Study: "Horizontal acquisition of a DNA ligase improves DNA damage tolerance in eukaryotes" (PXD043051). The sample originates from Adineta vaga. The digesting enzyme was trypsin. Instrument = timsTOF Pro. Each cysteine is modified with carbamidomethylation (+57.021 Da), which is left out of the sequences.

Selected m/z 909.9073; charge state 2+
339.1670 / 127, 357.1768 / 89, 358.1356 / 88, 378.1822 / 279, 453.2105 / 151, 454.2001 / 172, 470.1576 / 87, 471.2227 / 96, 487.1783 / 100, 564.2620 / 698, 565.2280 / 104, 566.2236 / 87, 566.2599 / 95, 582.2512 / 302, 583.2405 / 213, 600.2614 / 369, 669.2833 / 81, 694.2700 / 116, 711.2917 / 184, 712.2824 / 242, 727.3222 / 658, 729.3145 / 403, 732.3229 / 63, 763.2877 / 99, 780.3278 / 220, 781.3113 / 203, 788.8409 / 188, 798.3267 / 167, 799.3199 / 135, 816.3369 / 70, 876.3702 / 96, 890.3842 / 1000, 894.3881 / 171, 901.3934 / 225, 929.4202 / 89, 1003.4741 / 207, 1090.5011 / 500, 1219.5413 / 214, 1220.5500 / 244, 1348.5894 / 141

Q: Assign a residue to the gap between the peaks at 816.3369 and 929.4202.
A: Spacing 113.0833 -> leucine or isoleucine (L/I), residue mass 113.0841.

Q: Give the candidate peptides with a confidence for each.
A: EINNEESIYYWCAK (99%)

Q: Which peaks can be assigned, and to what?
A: b(3)-H2O (339.1670), b(3) (357.1768), internal NNE (358.1356), y(3) (378.1822), b(4)-H2O (453.2105), b(4) (471.2227), internal NNEE (487.1783), y(4) (564.2620), b(5)-H2O (582.2512), b(5)-NH3 (583.2405), b(5) (600.2614), b(6)-H2O (711.2917), b(6)-NH3 (712.2824), y(5) (727.3222), y(12)-NH3^2 (780.3278), y(12)^2 (788.8409), b(7)-H2O (798.3267), b(7) (816.3369), y(6) (890.3842), precursor-NH3^2 (901.3934), b(8) (929.4202), y(7) (1003.4741), y(8) (1090.5011), y(9) (1219.5413), y(9) M+1 (1220.5500), y(10) (1348.5894)

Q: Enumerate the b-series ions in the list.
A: b3, b4, b5, b7 and b8.